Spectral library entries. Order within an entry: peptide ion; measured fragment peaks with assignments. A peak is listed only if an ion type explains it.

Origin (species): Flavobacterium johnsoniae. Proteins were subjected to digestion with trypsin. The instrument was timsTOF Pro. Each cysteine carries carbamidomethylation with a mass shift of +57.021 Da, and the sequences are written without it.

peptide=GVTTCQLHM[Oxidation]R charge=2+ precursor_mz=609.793
[
258.157  55 <y_2-CH4SO>
322.156  58 <y_2>
395.214  33 <y_3-CH4SO>
430.701  52 <y_6++>
459.216  38 <y_3>
481.223  82 <y_7++>
501.213  15 <b_5-H2O>
513.726  17 <b_9-H2O++>
572.293  101 <y_4>
600.795  21 <p-H2O++>
629.270  15 <b_6-H2O>
636.358  85 <y_5-CH4SO>
647.281  23 <b_6>
700.357  43 <y_5>
860.383  73 <y_6>
869.436  19 <a_8>
897.440  79 <b_8>
961.438  161 <y_7>
1044.469  97 <b_9>
1062.488  208 <y_8>
1218.571  999 <p>
]
Confidence: very high

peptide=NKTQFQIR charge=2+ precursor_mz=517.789
[
226.120  26 <b_2-NH3>
243.149  31 <b_2>
326.184  20 <b_3-H2O>
344.190  21 <b_3>
416.266  47 <y_3>
455.224  23 <b_4-NH3>
460.775  94 <y_7++>
472.252  30 <b_4>
508.783  83 <p-H2O++>
509.278  109 <p-NH3++>
546.312  29 <y_4-NH3>
563.320  96 <y_4>
602.293  25 <b_5-NH3>
619.328  20 <b_5>
691.386  317 <y_5>
792.437  999 <y_6>
]
Confidence: very high